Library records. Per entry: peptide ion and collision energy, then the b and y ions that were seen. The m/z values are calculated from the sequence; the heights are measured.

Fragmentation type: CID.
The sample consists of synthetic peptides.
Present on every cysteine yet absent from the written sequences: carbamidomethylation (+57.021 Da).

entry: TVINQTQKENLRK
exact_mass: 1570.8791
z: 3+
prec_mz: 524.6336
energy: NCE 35
ions:
- {mz: 686.389, ab: 1000, ion: "y11++"}
- {mz: 458.272, ab: 102, ion: "y7++"}
- {mz: 629.847, ab: 98, ion: "y10++"}
- {mz: 201.123, ab: 42, ion: "b2"}
- {mz: 572.825, ab: 20, ion: "y9++"}
- {mz: 735.923, ab: 18, ion: "y12++"}
- {mz: 508.796, ab: 16, ion: "y8++"}
- {mz: 713.394, ab: 7, ion: "b12++"}
- {mz: 394.243, ab: 4, ion: "y6++"}
- {mz: 659.383, ab: 4, ion: "y5"}
- {mz: 265.674, ab: 4, ion: "y4++"}
- {mz: 530.341, ab: 4, ion: "y4"}
- {mz: 314.207, ab: 4, ion: "b3"}
- {mz: 635.344, ab: 3, ion: "b11++"}
- {mz: 416.298, ab: 2, ion: "y3"}
- {mz: 556.309, ab: 2, ion: "b5"}
- {mz: 1042.553, ab: 2, ion: "b9"}
- {mz: 787.478, ab: 1, ion: "y6"}
- {mz: 303.214, ab: 1, ion: "y2"}
- {mz: 457.259, ab: 1, ion: "b8++"}
- {mz: 428.250, ab: 1, ion: "b4"}
- {mz: 578.801, ab: 1, ion: "b10++"}
- {mz: 915.537, ab: 1, ion: "y7"}
- {mz: 657.357, ab: 1, ion: "b6"}
- {mz: 1016.585, ab: 1, ion: "y8"}
- {mz: 785.415, ab: 1, ion: "b7"}
- {mz: 330.195, ab: 1, ion: "y5++"}
- {mz: 913.510, ab: 1, ion: "b8"}
- {mz: 1144.643, ab: 1, ion: "y9"}

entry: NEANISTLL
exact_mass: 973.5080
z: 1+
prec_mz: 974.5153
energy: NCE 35
ions:
- {mz: 843.421, ab: 1000, ion: "b8"}
- {mz: 542.257, ab: 263, ion: "b5"}
- {mz: 730.337, ab: 122, ion: "b7"}
- {mz: 629.289, ab: 63, ion: "b6"}
- {mz: 660.393, ab: 51, ion: "y6"}
- {mz: 429.173, ab: 41, ion: "b4"}
- {mz: 546.350, ab: 32, ion: "y5"}
- {mz: 731.430, ab: 24, ion: "y7"}
- {mz: 315.130, ab: 21, ion: "b3"}
- {mz: 860.472, ab: 8, ion: "y8"}
- {mz: 433.266, ab: 4, ion: "y4"}
- {mz: 346.234, ab: 1, ion: "y3"}

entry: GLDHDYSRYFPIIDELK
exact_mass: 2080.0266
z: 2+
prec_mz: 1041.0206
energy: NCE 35
ions:
- {mz: 827.487, ab: 1000, ion: "y7"}
- {mz: 1254.554, ab: 951, ion: "b10"}
- {mz: 732.849, ab: 521, ion: "b12++"}
- {mz: 538.226, ab: 386, ion: "b5"}
- {mz: 617.350, ab: 367, ion: "y5"}
- {mz: 504.266, ab: 324, ion: "y4"}
- {mz: 1543.816, ab: 214, ion: "y12"}
- {mz: 389.239, ab: 206, ion: "y3"}
- {mz: 974.556, ab: 204, ion: "y8"}
- {mz: 967.968, ab: 201, ion: "b16++"}
- {mz: 1107.485, ab: 193, ion: "b9"}
- {mz: 1577.775, ab: 181, ion: "b13"}
- {mz: 1692.802, ab: 176, ion: "b14"}
- {mz: 1464.691, ab: 170, ion: "b12"}
- {mz: 944.422, ab: 159, ion: "b8"}
- {mz: 1293.720, ab: 148, ion: "y10"}
- {mz: 701.289, ab: 122, ion: "b6"}
- {mz: 569.313, ab: 95, ion: "y9++"}
- {mz: 788.321, ab: 89, ion: "b7"}
- {mz: 730.435, ab: 84, ion: "y6"}
- {mz: 1137.619, ab: 81, ion: "y9"}
- {mz: 1380.752, ab: 68, ion: "y11"}
- {mz: 1012.510, ab: 67, ion: "y16++"}
- {mz: 472.715, ab: 60, ion: "b8++"}
- {mz: 423.199, ab: 43, ion: "b4"}
- {mz: 1351.607, ab: 41, ion: "b11"}
- {mz: 1821.844, ab: 28, ion: "b15"}
- {mz: 1658.842, ab: 15, ion: "y13"}
- {mz: 1795.901, ab: 5, ion: "y14"}

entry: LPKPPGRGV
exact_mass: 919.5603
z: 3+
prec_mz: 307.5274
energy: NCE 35
ions:
- {mz: 404.245, ab: 1000, ion: "y8++"}
- {mz: 355.719, ab: 88, ion: "y7++"}
- {mz: 582.336, ab: 77, ion: "y6"}
- {mz: 291.672, ab: 66, ion: "y6++"}
- {mz: 485.283, ab: 8, ion: "y5"}
- {mz: 211.144, ab: 6, ion: "b2"}
- {mz: 388.230, ab: 6, ion: "y4"}
- {mz: 339.239, ab: 3, ion: "b3"}
- {mz: 243.145, ab: 3, ion: "y5++"}
- {mz: 267.176, ab: 3, ion: "b5++"}
- {mz: 402.248, ab: 2, ion: "b8++"}
- {mz: 436.292, ab: 1, ion: "b4"}
- {mz: 218.650, ab: 1, ion: "b4++"}
- {mz: 331.209, ab: 1, ion: "y3"}
- {mz: 295.687, ab: 1, ion: "b6++"}
- {mz: 373.737, ab: 1, ion: "b7++"}
- {mz: 118.086, ab: 1, ion: "y1"}
- {mz: 166.108, ab: 1, ion: "y3++"}
- {mz: 175.108, ab: 1, ion: "y2"}

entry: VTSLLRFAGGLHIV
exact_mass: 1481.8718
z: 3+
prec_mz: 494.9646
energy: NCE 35
ions:
- {mz: 641.885, ab: 1000, ion: "y12++"}
- {mz: 692.409, ab: 256, ion: "y13++"}
- {mz: 595.356, ab: 140, ion: "y6"}
- {mz: 541.827, ab: 120, ion: "y10++"}
- {mz: 201.123, ab: 119, ion: "b2"}
- {mz: 598.369, ab: 98, ion: "y11++"}
- {mz: 444.769, ab: 86, ion: "b8++"}
- {mz: 335.716, ab: 38, ion: "b6++"}
- {mz: 485.285, ab: 36, ion: "y9++"}
- {mz: 683.404, ab: 29, ion: "b13++"}
- {mz: 473.279, ab: 27, ion: "b9++"}
- {mz: 813.462, ab: 23, ion: "y8"}
- {mz: 626.862, ab: 22, ion: "b12++"}
- {mz: 666.393, ab: 18, ion: "y7"}
- {mz: 538.335, ab: 15, ion: "y5"}
- {mz: 298.182, ab: 14, ion: "y6++"}
- {mz: 401.239, ab: 12, ion: "b4"}
- {mz: 409.250, ab: 12, ion: "b7++"}
- {mz: 670.425, ab: 12, ion: "b6"}
- {mz: 333.700, ab: 9, ion: "y7++"}
- {mz: 407.235, ab: 9, ion: "y8++"}
- {mz: 231.170, ab: 7, ion: "y2"}
- {mz: 481.313, ab: 7, ion: "y4"}
- {mz: 514.324, ab: 7, ion: "b5"}
- {mz: 368.229, ab: 7, ion: "y3"}
- {mz: 817.493, ab: 6, ion: "b7"}
- {mz: 888.530, ab: 4, ion: "b8"}
- {mz: 288.155, ab: 2, ion: "b3"}
- {mz: 269.671, ab: 2, ion: "y5++"}
- {mz: 558.332, ab: 2, ion: "b11++"}
- {mz: 1115.657, ab: 1, ion: "b11"}
- {mz: 945.552, ab: 1, ion: "b9"}
- {mz: 1002.573, ab: 1, ion: "b10"}
- {mz: 241.160, ab: 1, ion: "y4++"}

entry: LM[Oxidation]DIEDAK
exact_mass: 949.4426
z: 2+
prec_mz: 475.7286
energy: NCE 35
ions:
- {mz: 690.330, ab: 1000, ion: "y6"}
- {mz: 733.307, ab: 418, ion: "b6"}
- {mz: 218.150, ab: 362, ion: "y2"}
- {mz: 261.127, ab: 203, ion: "b2"}
- {mz: 837.366, ab: 171, ion: "y7"}
- {mz: 462.219, ab: 124, ion: "y4"}
- {mz: 376.154, ab: 119, ion: "b3"}
- {mz: 575.304, ab: 117, ion: "y5"}
- {mz: 419.187, ab: 84, ion: "y7++"}
- {mz: 489.238, ab: 69, ion: "b4"}
- {mz: 333.177, ab: 68, ion: "y3"}
- {mz: 618.280, ab: 44, ion: "b5"}
- {mz: 804.344, ab: 22, ion: "b7"}
- {mz: 147.113, ab: 20, ion: "y1"}
- {mz: 288.155, ab: 1, ion: "y5++"}

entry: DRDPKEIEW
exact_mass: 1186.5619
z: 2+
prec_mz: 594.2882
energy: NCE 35
ions:
- {mz: 387.162, ab: 1000, ion: "b3"}
- {mz: 801.414, ab: 854, ion: "y6"}
- {mz: 536.775, ab: 617, ion: "y8++"}
- {mz: 854.437, ab: 472, ion: "b7"}
- {mz: 492.243, ab: 444, ion: "b8++"}
- {mz: 741.353, ab: 192, ion: "b6"}
- {mz: 612.310, ab: 165, ion: "b5"}
- {mz: 983.479, ab: 148, ion: "b8"}
- {mz: 272.135, ab: 119, ion: "b2"}
- {mz: 576.266, ab: 67, ion: "y4"}
- {mz: 205.097, ab: 55, ion: "y1"}
- {mz: 427.722, ab: 54, ion: "b7++"}
- {mz: 334.140, ab: 52, ion: "y2"}
- {mz: 447.224, ab: 32, ion: "y3"}
- {mz: 484.215, ab: 25, ion: "b4"}
- {mz: 371.180, ab: 24, ion: "b6++"}
- {mz: 916.441, ab: 18, ion: "y7"}
- {mz: 704.361, ab: 10, ion: "y5"}
- {mz: 242.611, ab: 3, ion: "b4++"}
- {mz: 306.659, ab: 2, ion: "b5++"}
- {mz: 458.724, ab: 1, ion: "y7++"}
- {mz: 401.211, ab: 1, ion: "y6++"}

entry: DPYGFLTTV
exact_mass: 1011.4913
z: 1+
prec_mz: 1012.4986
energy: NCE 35
ions:
- {mz: 794.372, ab: 1000, ion: "b7"}
- {mz: 693.324, ab: 972, ion: "b6"}
- {mz: 895.420, ab: 772, ion: "b8"}
- {mz: 580.240, ab: 363, ion: "b5"}
- {mz: 580.334, ab: 363, ion: "y5"}
- {mz: 800.419, ab: 62, ion: "y7"}
- {mz: 433.172, ab: 52, ion: "b4"}
- {mz: 433.266, ab: 52, ion: "y4"}
- {mz: 637.356, ab: 38, ion: "y6"}
- {mz: 897.472, ab: 32, ion: "y8"}
- {mz: 376.150, ab: 16, ion: "b3"}
- {mz: 320.182, ab: 6, ion: "y3"}

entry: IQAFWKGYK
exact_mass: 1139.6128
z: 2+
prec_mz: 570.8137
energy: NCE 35
ions:
- {mz: 899.477, ab: 1000, ion: "y7"}
- {mz: 828.440, ab: 218, ion: "y6"}
- {mz: 242.150, ab: 198, ion: "b2"}
- {mz: 514.272, ab: 167, ion: "y8++"}
- {mz: 681.372, ab: 109, ion: "y5"}
- {mz: 313.187, ab: 96, ion: "b3"}
- {mz: 367.198, ab: 75, ion: "y3"}
- {mz: 994.515, ab: 73, ion: "b8"}
- {mz: 450.242, ab: 47, ion: "y7++"}
- {mz: 495.293, ab: 35, ion: "y4"}
- {mz: 1027.536, ab: 29, ion: "y8"}
- {mz: 646.335, ab: 20, ion: "b5"}
- {mz: 460.255, ab: 16, ion: "b4"}
- {mz: 831.451, ab: 15, ion: "b7"}
- {mz: 774.430, ab: 13, ion: "b6"}
- {mz: 310.176, ab: 9, ion: "y2"}
- {mz: 497.761, ab: 4, ion: "b8++"}
- {mz: 416.229, ab: 3, ion: "b7++"}
- {mz: 341.190, ab: 2, ion: "y5++"}
- {mz: 248.150, ab: 1, ion: "y4++"}